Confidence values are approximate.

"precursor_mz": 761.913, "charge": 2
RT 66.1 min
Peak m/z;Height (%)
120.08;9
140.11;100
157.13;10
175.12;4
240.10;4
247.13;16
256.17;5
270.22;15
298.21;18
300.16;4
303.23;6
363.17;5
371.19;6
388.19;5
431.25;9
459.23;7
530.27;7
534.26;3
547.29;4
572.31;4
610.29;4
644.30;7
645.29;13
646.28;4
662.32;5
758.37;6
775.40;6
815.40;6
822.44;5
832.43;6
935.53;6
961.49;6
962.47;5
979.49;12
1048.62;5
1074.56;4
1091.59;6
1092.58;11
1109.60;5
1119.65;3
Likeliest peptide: QYAK[+56.0262]DIGFIK[+56.0262]LD (90%)
Modified residues: propionylation on K4 and propionylation on K10
Molecular formula: C72H111N15O21
Calculated monoisotopic mass: 1521.8079 Da
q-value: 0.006
Source protein: Small ribosomal subunit protein uS14 (RPS29, P62273)
Protein's organism: Homo sapiens
Residues the ladder does not order: Q1-A3, L11-D12
Fragment annotation: 247.13 -> y2, 431.25 -> y3, 363.17 -> b3, 547.29 -> b4, 662.32 -> b5, 775.40 -> b6, 832.43 -> b7, 979.49 -> b8, 1092.58 -> b9, 530.27 -> b4-NH3, 644.30 -> b5-H2O, 645.29 -> b5-NH3, 758.37 -> b6-NH3, 815.40 -> b7-NH3, 961.49 -> b8-H2O, 962.47 -> b8-NH3, 1074.56 -> b9-H2O, 371.19 -> internal-AK[+56.0262]D, 534.26 -> internal-YAK[+56.0262]D, 120.08 -> immonium F

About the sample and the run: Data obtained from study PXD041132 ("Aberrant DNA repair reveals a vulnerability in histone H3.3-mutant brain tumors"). Species: Homo sapiens. Sample details: strain: U2OS; material: cells (histone gel bands from total extract). The digestion used trypsin. Measured on Q Exactive HF (HCD).